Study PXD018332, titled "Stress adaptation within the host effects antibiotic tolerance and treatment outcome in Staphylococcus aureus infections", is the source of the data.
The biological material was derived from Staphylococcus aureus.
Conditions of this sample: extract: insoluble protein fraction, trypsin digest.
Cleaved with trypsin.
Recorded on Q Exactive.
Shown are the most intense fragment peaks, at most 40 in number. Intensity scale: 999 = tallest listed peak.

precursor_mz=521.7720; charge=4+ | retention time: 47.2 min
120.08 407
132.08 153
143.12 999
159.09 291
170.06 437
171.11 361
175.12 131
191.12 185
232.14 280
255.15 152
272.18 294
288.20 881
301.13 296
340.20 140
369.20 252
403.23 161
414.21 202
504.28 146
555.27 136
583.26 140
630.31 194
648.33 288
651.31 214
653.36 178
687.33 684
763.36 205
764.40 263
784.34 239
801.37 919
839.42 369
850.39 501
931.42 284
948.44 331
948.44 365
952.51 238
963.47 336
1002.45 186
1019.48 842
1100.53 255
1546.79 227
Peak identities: Imm-F 120.08, a2 143.12, b2 171.11, y1 175.12, y2 232.14, internal-PNK 340.20, y3 369.20, y5 630.31, internal-PNKAEI 653.36, y6 687.33, y7-NH3 784.34, y7 801.37, b8 839.42, y8-NH3 931.42, y8 948.44, b9 952.51, y9-NH3 1002.45, y9 1019.48
Plausible peptides: {"GIEPNKAEIIAFNGNFHGR": "secure"}
Modifications: none | Molecular formula: C93H142N28O27 | Matched intensity: 54% | Cleavages seen: 11 of 18 | Source protein: Ornithine aminotransferase 2 (rocD2, P60297) | Location: 126-144 | Species: Staphylococcus aureus | Precursor neutral mass: 2083.059 Da | Stretches of unproven order: G1-I2, E3-E8, N15-F16